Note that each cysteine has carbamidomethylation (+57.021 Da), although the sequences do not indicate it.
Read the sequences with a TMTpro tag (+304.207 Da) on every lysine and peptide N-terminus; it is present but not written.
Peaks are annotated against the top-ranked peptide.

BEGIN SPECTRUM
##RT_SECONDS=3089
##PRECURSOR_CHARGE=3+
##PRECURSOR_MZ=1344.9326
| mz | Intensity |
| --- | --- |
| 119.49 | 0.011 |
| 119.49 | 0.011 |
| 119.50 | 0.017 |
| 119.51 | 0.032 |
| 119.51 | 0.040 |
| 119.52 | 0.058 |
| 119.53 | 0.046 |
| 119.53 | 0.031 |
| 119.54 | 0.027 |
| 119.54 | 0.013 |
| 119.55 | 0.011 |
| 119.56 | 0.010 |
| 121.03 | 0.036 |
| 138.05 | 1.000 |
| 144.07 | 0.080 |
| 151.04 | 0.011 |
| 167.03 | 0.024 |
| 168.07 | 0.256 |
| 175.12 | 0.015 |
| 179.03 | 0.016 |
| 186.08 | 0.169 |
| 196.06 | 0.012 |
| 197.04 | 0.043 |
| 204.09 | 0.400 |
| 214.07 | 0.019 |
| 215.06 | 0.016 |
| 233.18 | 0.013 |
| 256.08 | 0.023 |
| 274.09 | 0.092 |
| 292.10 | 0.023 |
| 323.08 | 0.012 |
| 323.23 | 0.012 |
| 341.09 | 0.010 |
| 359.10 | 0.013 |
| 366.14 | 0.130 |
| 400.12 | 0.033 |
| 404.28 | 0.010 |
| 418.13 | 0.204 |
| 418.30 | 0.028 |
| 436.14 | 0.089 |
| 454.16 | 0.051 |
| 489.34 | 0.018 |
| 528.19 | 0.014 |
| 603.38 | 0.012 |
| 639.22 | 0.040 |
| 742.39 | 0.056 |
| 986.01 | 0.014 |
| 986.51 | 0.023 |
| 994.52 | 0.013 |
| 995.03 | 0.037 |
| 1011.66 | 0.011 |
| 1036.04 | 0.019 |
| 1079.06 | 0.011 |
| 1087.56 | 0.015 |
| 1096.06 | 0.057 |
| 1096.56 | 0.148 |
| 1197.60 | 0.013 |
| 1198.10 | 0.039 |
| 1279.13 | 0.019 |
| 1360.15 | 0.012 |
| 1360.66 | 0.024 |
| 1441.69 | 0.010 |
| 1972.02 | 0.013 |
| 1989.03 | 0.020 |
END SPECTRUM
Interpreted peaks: 175.12 y1 +R, 742.39 y5, 418.30 b1 +L, 489.34 b2 +A, 603.38 b3 +N, 138.05 HexNAc fragment oxonium, 144.07 HexNAc fragment oxonium, 168.07 HexNAc-2H2O oxonium, 186.08 HexNAc-H2O oxonium, 204.09 HexNAc oxonium, 274.09 NeuAc-H2O oxonium, 292.10 NeuAc oxonium, 366.14 HexHexNAc oxonium, 528.19 Hex2HexNAc oxonium, 994.52 Y0++, 1096.06 Y1++, 1197.60 Y2++, 995.03 Y0++ M+1, 1096.56 Y1++ M+1, 1198.10 Y2++ M+1
Candidate sequences:
- LAN[+2042.7196]LTQGEDQYYLR picked at isotope +2, probability 90%
Calculated mass: 4029.7532 Da | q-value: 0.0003 | Taxon: Homo sapiens

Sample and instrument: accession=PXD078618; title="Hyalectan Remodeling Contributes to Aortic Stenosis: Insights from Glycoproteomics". organism=Homo sapiens. The sample: material: aortic valve leaflet; extract: guanidine HCl extract, glycopeptide enriched (HILIC-Z); multiplexed groups: control valve, noncalcified and calcified regions of diseased valve, pooled reference. Enzymatic digestion was performed using trypsin. Instrument: Orbitrap Ascend, HCD.